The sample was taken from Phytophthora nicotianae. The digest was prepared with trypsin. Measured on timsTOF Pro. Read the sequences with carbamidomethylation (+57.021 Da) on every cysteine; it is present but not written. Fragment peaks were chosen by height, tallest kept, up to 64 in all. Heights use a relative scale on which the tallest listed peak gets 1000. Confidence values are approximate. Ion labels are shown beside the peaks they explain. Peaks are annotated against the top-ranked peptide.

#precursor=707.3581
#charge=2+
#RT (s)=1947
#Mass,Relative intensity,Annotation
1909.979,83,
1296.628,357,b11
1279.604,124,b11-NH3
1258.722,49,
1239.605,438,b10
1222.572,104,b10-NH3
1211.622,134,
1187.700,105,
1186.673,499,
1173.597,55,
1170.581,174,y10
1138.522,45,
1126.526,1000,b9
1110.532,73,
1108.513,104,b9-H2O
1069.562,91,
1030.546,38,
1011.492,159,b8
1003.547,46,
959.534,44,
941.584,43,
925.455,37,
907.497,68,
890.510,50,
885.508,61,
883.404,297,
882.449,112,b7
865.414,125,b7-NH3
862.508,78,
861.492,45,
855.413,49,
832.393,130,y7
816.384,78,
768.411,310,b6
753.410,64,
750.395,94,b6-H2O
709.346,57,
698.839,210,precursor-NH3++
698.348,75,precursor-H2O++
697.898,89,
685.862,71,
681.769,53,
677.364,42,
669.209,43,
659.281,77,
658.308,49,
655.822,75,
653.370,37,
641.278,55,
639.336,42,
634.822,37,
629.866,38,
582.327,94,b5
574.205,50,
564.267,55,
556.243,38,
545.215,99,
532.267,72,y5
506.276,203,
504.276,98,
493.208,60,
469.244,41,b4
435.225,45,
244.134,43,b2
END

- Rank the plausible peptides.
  {"DKPQLWNEDIGV": "near certain"}

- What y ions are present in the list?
  y5, y7 and y10.

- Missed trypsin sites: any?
  None were missed.